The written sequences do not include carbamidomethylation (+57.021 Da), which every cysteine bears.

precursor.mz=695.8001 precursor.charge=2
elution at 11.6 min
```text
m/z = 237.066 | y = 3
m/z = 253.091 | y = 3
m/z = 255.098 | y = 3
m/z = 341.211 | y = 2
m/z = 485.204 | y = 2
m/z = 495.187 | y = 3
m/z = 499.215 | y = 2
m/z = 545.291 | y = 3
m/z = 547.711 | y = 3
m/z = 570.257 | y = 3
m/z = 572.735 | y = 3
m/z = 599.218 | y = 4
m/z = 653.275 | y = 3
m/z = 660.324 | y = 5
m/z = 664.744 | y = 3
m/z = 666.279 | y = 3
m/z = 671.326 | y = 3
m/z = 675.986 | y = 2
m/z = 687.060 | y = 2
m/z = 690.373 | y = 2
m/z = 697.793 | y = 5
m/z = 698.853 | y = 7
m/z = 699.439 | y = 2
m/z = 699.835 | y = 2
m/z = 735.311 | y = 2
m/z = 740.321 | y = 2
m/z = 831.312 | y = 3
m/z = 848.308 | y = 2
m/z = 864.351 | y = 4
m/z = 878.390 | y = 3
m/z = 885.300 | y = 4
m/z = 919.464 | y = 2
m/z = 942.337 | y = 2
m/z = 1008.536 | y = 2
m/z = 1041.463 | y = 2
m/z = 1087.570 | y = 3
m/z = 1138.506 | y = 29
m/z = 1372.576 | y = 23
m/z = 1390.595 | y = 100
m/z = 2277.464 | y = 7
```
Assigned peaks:
y5+	545.291
y6+ +D	660.324
y8+ +SM	878.390
y9+ +Y	1041.463
y10+ +P	1138.506
b2+ +DH	253.091
b4-H2O+	495.187
precursor+	1390.595
Proposed sequence: DHPYSMDVNGQK
Posterior probability: 90%
Competing matches: none close
PTMs: none
Calculated mass: 1389.5983 Da
Mass error: -9.1 ppm
Matched intensity: 57%
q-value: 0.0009
Protein match: Mannosyl-oligosaccharide glucosidase (PDIGIT_LOCUS1447, A0A9W4XE08)
Residues the ladder does not order: D1-H2, S5-M6, V8-K12

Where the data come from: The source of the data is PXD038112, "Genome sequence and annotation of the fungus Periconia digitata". Species of origin: Periconia digitata. The sample: strain: Y3 (CNCM I-4278); material: mycelium. Proteins were cut into peptides with trypsin. Acquisition was done on timsTOF Pro.